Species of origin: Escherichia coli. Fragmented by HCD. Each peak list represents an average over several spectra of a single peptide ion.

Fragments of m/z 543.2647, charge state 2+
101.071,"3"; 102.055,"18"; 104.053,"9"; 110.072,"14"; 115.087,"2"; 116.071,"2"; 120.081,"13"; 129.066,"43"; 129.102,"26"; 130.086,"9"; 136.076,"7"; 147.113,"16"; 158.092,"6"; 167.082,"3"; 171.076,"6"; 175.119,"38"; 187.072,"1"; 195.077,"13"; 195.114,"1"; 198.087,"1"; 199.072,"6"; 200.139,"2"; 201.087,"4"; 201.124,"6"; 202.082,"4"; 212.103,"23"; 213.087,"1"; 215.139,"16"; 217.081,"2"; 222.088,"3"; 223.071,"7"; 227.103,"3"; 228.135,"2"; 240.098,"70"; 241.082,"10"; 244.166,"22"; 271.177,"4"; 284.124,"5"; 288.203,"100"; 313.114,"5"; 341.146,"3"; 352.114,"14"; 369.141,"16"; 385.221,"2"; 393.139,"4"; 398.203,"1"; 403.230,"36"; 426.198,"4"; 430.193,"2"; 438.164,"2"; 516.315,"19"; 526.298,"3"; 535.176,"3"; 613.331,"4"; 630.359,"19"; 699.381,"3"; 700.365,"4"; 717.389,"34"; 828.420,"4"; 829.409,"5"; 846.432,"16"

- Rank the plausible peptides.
    E(-18.01)QESNLDLR (99%)

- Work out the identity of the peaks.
  175.119 (y1); 288.203 (y2); 403.230 (y3); 516.315 (y4); 630.359 (y5); 717.389 (y6); 846.432 (y7); 240.098 (b2); 369.141 (b3); 158.092 (y1-NH3); 271.177 (y2-NH3); 385.221 (y3-H2O); 613.331 (y5-NH3); 699.381 (y6-H2O); 700.365 (y6-NH3); 828.420 (y7-H2O); 829.409 (y7-NH3); 222.088 (b2-H2O); 223.071 (b2-NH3); 352.114 (b3-NH3); 438.164 (b4-H2O); 212.103 (a2); 341.146 (a3); 199.072 (internal ES-H2O); 200.139 (internal NL-CO); 202.082 (internal SN); 217.081 (internal ES); 228.135 (internal NL); 430.193 (internal SNLD); 101.071 (Imm-Q); 102.055 (Imm-E)

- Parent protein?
  Protein YchN (ychN, P0AB52), residues 30 to 38.

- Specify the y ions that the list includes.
  y1, y2, y3, y4, y5, y6 and y7.

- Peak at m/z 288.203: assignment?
  m/z 288.203 is assigned as y2, that is, the last 2 residues (LR), charge 1+.

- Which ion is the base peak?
  Ion: y2. m/z: 288.203. Corresponds to the last 2 residues (LR), charge 1+.